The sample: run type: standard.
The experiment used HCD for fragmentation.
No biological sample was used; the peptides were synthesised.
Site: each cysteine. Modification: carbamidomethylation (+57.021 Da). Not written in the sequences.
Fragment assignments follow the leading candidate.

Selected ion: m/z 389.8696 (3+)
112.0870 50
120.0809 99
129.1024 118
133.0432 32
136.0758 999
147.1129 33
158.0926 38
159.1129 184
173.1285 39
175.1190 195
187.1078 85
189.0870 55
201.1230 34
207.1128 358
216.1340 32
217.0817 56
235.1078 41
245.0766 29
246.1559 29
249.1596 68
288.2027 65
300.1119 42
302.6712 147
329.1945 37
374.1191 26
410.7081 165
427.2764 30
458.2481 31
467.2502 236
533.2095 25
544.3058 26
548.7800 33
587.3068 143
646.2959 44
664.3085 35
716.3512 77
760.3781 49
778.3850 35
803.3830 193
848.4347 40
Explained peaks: 175.12 -> y_1, 288.20 -> y_2, 302.67 -> y_4++, 410.71 -> y_6++, 467.25 -> y_7++, 548.78 -> y_8++, 235.11 -> b_2, 158.09 -> y_1-NH3, 427.28 -> y_3-NH3, 587.31 -> y_4-NH3, 716.35 -> y_5-NH3, 803.38 -> y_6-NH3, 458.25 -> y_7-H2O++, 207.11 -> a_2, 173.13 -> int(LS-CO), 189.09 -> int(SE-CO), 201.12 -> int(LS), 217.08 -> int(SE), 533.21 -> int(SECR), 112.09 -> R-NH3 immonium, 133.04 -> C(cam) immonium, 136.08 -> Y immonium
Leading candidate: AYLSECRLR
Posterior probability: 99%
Mods: only the fixed ones
Molecular formula: C49H82N16O15S
Precursor error: +0.3 ppm
Intensity explained: 75%
Measured neutral mass: 1166.587 Da